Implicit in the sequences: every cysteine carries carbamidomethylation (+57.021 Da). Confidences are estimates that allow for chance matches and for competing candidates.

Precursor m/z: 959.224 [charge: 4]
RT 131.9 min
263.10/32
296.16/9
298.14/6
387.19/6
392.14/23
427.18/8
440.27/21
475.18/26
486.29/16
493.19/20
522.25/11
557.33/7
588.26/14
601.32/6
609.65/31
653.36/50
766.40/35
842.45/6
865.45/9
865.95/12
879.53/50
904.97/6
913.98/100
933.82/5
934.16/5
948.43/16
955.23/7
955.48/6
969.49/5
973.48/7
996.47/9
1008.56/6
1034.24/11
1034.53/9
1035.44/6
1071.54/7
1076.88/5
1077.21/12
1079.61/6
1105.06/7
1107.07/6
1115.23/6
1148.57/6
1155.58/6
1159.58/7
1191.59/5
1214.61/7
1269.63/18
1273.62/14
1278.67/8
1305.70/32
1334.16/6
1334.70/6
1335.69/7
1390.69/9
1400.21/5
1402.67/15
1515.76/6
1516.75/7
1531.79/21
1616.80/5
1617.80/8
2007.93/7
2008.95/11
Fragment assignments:
263.10 → b2
296.16 → internal PPT
298.14 → internal PEA
387.19 → internal KEE
392.14 → b3
427.18 → internal EPEA
440.27 → y8^2
475.18 → b4-H2O
486.29 → y4
493.19 → b4
522.25 → internal PPTPE
557.33 → y5
588.26 → b5-H2O
609.65 → y17^3
653.36 → y12^2
766.40 → y14^2
865.45 → y16^2
865.95 → y16^2 isotope
879.53 → y8
904.97 → y17-H2O^2
913.98 → y17^2
933.82 → y25^3
969.49 → y18-H2O^2
1008.56 → y9
1035.44 → b8
1076.88 → y28^3
1077.21 → y28^3 isotope
1079.61 → y10
1107.07 → y20^2
1269.63 → y23-NH3^2
1305.70 → y12
1334.70 → y24^2
1400.21 → y25^2
1531.79 → y14
2007.93 → b16
Assignment: DFETLENWMLQTLKEEPPTPEPEAEPPKAPELK [very strong]
PTMs: none | Molecular formula: C173H265N39O57S | Bond coverage: 16 of 32

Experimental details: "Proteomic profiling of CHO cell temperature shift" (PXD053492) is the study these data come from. The sample is from Cricetulus griseus. Enzyme used for proteolysis: trypsin. Spectra from Orbitrap Eclipse, fragmentation method HCD.